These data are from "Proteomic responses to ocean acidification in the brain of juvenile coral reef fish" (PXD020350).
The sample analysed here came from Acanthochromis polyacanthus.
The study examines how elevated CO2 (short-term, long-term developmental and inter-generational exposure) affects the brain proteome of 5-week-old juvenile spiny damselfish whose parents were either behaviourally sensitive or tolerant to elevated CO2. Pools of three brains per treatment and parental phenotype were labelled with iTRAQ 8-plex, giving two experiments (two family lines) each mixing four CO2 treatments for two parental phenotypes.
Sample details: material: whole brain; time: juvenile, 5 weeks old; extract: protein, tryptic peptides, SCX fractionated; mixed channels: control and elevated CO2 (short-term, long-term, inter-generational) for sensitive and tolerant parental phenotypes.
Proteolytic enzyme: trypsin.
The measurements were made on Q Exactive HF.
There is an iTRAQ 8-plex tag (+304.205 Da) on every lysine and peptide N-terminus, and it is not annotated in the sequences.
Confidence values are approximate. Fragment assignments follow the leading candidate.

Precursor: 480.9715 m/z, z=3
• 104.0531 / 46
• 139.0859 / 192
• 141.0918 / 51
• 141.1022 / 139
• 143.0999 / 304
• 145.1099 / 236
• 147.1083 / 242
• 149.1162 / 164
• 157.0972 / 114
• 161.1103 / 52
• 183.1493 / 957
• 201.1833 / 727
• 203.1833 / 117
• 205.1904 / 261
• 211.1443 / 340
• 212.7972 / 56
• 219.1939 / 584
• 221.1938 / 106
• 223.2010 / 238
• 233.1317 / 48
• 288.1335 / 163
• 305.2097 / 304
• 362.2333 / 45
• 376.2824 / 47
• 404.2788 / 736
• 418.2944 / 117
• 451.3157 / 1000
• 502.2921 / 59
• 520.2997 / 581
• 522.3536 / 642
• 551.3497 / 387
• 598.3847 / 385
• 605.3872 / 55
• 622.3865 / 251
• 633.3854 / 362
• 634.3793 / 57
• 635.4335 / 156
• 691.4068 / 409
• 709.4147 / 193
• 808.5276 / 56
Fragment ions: y1+ +K = 451.3157; y2+ +A = 522.3536; y3+ +L = 635.4335; b1+ +V = 404.2788; b2+ +F = 551.3497; b3+ +A = 622.3865; b4+ +S = 709.4147; b4-H2O+ = 691.4068; a1+ = 376.2824; intact tag = 305.2097
Peptide candidates:
1) VFASPLAK (confident)
Mods: only the fixed ones
Chemical formula: C54[13C]14H113N15[15N]2O16
Calculated mass: 1439.8962 Da
Error: -2.4 ppm
Cleavages seen: 7 of 7
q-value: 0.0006
Precursor neutral mass: 1439.893 Da